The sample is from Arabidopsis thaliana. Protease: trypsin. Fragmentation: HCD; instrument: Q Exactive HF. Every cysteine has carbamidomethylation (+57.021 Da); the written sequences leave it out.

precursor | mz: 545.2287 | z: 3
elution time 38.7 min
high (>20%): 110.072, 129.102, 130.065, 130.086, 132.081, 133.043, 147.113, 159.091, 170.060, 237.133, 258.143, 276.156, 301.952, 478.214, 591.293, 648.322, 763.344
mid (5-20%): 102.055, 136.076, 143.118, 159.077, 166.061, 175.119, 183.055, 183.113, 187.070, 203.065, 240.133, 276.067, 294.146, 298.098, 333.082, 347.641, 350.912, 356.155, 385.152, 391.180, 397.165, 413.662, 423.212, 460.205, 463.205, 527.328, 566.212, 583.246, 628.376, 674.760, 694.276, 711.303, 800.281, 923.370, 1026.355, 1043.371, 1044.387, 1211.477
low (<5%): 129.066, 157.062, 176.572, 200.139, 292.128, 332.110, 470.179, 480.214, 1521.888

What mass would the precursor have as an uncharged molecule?
Mass (neutral) 1632.664 Da, computed as (m/z − 1.00728) × 3.

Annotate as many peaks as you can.
147.113 [y1 +K], 276.156 [y2 +E], 391.180 [y3 +D], 478.214 [y4 +S], 591.293 [y5 +I], 648.322 [y6 +G], 763.344 [y7 +D], 923.370 [y8 +C], 1211.477 [y10 +CQ], 674.760 [y11^2 +H], 423.212 [b3 +WVH], 583.246 [b4 +C], 292.128 [b4^2], 711.303 [b5 +Q], 356.155 [b5^2], 1043.371 [b8 +CDG], 129.102 [y1-H2O], 130.086 [y1-NH3], 258.143 [y2-H2O], 460.205 [y4-H2O], 694.276 [b5-NH3], 347.641 [b5-NH3^2], 1026.355 [b8-NH3], 203.065 [int(SD)], 237.133 [int(VH)], 276.067 [int(CD)], 298.098 [int(HC)], 332.110 [int(SDE)], 397.165 [int(VHC)], 102.055 [immonium E], 110.072 [immonium H], 133.043 [immonium C(cam)], 159.091 [immonium W]

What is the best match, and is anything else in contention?
WVHCQCDGISDEK (prob. 0.99)

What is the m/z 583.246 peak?
m/z 583.246 represents b4, namely the first 4 residues (WVHC), charge 1+.

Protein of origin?
(thale cress) hypothetical protein (AT9943_LOCUS13397, A0A7G2EWN5), residues 318 to 330 (other genes whose proteins hold it: 5).

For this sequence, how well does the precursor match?
The error is -1.1 ppm relative to the theoretical m/z of 545.2293.